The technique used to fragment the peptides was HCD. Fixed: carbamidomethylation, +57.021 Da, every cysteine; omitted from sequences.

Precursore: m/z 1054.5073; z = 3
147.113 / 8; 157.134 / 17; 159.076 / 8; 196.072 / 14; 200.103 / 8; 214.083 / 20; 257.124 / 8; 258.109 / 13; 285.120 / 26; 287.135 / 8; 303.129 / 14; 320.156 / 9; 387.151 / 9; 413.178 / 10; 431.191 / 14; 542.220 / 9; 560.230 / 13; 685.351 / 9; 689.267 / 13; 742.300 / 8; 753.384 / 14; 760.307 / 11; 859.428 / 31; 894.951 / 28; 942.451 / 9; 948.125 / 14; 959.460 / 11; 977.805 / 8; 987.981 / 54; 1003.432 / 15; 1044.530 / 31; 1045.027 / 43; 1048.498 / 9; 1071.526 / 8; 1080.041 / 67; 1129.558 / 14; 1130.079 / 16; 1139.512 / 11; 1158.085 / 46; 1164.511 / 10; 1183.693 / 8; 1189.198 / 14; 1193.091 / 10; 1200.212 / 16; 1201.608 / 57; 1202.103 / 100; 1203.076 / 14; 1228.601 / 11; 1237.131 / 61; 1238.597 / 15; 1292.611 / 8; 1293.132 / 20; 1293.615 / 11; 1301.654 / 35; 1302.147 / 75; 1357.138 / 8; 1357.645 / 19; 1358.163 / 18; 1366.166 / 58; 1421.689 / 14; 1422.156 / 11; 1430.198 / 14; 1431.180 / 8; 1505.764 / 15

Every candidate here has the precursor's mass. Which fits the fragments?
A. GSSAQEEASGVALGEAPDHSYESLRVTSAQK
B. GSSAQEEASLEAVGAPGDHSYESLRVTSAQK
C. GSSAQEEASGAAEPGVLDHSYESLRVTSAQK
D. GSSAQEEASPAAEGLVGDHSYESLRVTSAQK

GSSAQEEASGVALGEAPDHSYESLRVTSAQK, labeled A. Matched b and y fragment ions: 22 for A, 14 for B, 15 for C and 14 for D.

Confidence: 99%
What each peak is: {"y1": 147.113, "SA internal": 159.076, "AQ internal": 200.103, "b3-H2O": 214.083, "QE internal": 258.109, "b4-H2O": 285.120, "SAQ internal": 287.135, "b4": 303.129, "QEE internal": 387.151, "b5-H2O": 413.178, "b5": 431.191, "b6-H2O": 542.220, "b6": 560.230, "b7": 689.267, "b8-H2O": 742.300, "y13^2": 753.384, "b8": 760.307, "y15^2": 859.428, "y16^2": 894.951, "y17^2": 959.460, "y18^2": 987.981, "b11": 1003.432, "y19^2": 1044.530, "y19^2 isotope": 1045.027, "prec-H2O^3": 1048.498, "y20-NH3^2": 1071.526, "y20^2": 1080.041, "y21^2": 1129.558, "y22^2": 1158.085, "y23-NH3^2": 1193.091, "y23^2": 1201.608, "y23^2 isotope": 1202.103, "y24-NH3^2": 1228.601, "y24^2": 1237.131, "y25-H2O^2": 1292.611, "y25-NH3^2": 1293.132, "y25^2": 1301.654, "y25^2 isotope": 1302.147, "y26-H2O^2": 1357.138, "y26-NH3^2": 1357.645, "y26^2": 1366.166, "y27-NH3^2": 1421.689, "y27^2": 1430.198, "y13": 1505.764}